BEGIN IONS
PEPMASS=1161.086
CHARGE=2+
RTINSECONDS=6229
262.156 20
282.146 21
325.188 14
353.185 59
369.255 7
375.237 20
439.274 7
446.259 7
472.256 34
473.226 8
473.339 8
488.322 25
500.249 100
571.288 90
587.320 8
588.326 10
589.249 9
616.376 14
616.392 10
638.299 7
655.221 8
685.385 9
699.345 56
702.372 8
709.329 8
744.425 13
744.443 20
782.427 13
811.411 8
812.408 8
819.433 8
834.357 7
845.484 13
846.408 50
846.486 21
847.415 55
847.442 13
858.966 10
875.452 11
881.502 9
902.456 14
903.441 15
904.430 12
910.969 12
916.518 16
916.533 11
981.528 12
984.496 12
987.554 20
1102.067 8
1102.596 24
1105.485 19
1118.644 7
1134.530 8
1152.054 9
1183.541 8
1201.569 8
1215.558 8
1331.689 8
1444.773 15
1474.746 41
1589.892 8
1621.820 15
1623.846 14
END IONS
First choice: unidentified
Measured neutral mass: 2320.157 Da

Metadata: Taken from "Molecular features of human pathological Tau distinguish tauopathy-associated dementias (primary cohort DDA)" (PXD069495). Organism: Homo sapiens. The sample: material: cerebral cortex; clinical group: chronic traumatic encephalopathy; extract: sarkosyl-insoluble fraction. Protease used: trypsin. The instrument was timsTOF Pro.